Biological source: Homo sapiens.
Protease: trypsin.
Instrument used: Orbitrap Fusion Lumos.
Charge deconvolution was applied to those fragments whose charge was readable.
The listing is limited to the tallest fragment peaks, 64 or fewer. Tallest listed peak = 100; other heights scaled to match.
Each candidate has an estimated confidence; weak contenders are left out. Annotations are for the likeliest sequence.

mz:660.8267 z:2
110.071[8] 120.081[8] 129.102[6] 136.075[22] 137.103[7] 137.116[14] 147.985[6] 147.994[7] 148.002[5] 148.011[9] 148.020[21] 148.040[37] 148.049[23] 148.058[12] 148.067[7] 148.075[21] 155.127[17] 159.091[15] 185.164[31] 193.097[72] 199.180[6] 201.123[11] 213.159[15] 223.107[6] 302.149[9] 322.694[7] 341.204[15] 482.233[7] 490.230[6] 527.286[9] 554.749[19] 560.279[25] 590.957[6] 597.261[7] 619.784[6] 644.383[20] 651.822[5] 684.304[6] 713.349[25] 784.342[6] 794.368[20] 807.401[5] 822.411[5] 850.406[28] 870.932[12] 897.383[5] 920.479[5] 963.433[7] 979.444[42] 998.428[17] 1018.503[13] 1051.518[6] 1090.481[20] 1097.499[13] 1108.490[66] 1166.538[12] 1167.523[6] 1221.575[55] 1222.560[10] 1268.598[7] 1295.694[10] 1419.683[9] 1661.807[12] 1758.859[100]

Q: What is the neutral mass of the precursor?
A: The m/z less the proton mass (1.00728), all multiplied by 2, is 1319.639 Da.

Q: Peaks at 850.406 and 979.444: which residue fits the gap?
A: The match is glutamate (E): gap 129.038, residue mass 129.043.

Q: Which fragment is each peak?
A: 110.071: immonium H; 137.116: y1-H2O; 155.127: y1; 159.091: immonium W; 185.164: a2; 213.159: b2; 341.204: y2; 490.230: y7²⁺; 527.286: y3; 554.749: y8²⁺; 651.822: p-H2O²⁺; 713.349: y5; 794.368: b7; 850.406: y6; 979.444: y7; 1090.481: y8-H2O; 1108.490: y8; 1221.575: y9

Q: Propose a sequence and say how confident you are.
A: {"VLEEHGEWWK(+8.01)": 0.99}

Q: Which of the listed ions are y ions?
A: y1, y2, y3, y5, y6, y7, y8 and y9.

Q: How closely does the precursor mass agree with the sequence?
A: The theoretical m/z is 660.8268, which gives an error of -0.1 ppm.

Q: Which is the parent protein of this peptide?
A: Tyrosine-protein kinase Lyn (LYN, P07948), residues 92 to 101.

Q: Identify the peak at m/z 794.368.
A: Ion b7 is the peak at m/z 794.368: the first 7 residues (VLEEHGE), charge 1+.